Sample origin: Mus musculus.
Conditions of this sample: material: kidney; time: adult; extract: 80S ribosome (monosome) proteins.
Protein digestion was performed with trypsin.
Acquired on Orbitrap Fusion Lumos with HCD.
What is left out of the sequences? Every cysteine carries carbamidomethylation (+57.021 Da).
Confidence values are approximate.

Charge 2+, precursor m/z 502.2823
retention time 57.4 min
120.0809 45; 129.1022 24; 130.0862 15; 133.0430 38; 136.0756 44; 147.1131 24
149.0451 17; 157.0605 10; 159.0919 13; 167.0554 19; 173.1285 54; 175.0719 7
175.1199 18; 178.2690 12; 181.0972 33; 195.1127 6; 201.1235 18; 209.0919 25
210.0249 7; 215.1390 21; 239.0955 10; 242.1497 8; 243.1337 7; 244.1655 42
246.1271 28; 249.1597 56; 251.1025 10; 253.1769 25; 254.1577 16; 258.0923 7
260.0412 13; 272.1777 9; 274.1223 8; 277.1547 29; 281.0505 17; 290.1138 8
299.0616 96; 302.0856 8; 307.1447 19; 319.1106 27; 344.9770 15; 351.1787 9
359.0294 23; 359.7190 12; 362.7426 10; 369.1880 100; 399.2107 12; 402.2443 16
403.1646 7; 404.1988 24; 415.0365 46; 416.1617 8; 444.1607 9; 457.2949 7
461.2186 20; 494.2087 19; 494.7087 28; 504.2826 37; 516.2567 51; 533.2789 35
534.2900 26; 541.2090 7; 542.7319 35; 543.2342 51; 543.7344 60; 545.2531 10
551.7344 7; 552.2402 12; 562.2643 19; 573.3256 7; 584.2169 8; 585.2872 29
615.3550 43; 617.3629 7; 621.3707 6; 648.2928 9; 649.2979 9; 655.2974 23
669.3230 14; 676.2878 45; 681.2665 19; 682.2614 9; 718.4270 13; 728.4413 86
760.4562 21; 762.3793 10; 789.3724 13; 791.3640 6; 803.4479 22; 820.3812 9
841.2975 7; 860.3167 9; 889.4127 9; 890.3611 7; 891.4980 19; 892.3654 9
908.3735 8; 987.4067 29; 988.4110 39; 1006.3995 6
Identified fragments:
  173.1285 a2
  136.0756 Imm-Y
  244.1655 y2
  504.2826 y4
  147.1131 y1
  129.1022 y1-H2O
  803.4479 y6
  201.1235 b2
  130.0862 y1-NH3
  159.0919 Imm-W
  617.3629 y5
What it could be:
1. TVWIPYPK (confidence 99%)
PTMs: none
Calculated mass: 1002.5539 Da
Precursor error: -3.8 ppm
Explained intensity: 14%
Bonds covered: 5 of 7
Protein match: Dipeptidyl peptidase 4 (Dpp4, P28843)
Protein's organism: Mus musculus
Measured neutral mass: 1002.550 Da